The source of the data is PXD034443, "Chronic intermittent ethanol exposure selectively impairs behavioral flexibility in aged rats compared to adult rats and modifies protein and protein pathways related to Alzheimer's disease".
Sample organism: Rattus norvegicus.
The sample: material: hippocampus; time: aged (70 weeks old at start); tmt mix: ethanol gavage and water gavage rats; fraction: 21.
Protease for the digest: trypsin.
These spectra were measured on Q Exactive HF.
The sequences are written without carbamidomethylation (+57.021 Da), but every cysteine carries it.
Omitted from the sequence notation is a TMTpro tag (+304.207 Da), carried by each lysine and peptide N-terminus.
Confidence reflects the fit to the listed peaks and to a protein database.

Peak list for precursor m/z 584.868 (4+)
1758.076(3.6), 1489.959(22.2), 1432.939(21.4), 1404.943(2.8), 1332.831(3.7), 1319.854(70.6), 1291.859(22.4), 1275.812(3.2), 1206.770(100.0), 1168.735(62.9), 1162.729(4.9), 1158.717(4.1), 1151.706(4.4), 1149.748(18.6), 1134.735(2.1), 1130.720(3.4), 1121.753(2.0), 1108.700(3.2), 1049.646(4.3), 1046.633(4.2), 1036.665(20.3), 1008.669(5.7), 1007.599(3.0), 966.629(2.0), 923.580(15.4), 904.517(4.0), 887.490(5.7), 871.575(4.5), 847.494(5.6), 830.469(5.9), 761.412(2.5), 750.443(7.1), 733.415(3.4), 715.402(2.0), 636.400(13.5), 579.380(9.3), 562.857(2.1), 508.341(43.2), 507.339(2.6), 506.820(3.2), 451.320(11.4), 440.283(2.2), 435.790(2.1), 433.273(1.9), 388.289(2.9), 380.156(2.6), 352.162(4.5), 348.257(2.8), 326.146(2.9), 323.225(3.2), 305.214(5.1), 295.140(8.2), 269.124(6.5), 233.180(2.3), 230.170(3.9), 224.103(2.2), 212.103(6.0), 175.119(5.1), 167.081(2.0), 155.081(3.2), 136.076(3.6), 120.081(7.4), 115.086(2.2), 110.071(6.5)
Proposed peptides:
1. KGEILGLLGPNGAGK: 0.99
Modified residues: only the fixed ones
Elemental formula: C87[13C]21H185N21[15N]6O28
Monoisotopic mass: 2335.4409 Da
Matched intensity: 80%
Backbone bonds with an ion: 12 of 14
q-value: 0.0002
Protein: Cholesterol transporter ABCA5 (Abca5, Q8CF82)
Protein positions: 1325-1339
Taxon: Rattus norvegicus
Precursor neutral mass: 2335.443 Da
Residues the ladder does not order: K1-E3
Fragment ions: y1 = 451.320, y2 = 508.341, y3 = 579.380, y4 = 636.400, y5 = 750.443, y6 = 847.494, y7 = 904.517, b3 = 923.580, b4 = 1036.665, b5 = 1149.748, b6 = 1206.770, b7 = 1319.854, b8 = 1432.939, b9 = 1489.959, b12 = 1758.076, y5-NH3 = 733.415, y6-NH3 = 830.469, y7-NH3 = 887.490, a4 = 1008.669, a5 = 1121.753, a7 = 1291.859, a8 = 1404.943, p²⁺ = 1168.735, int GP = 155.081, int PN = 212.103, int GPN = 269.124, int GPNG = 326.146, whole tag = 305.214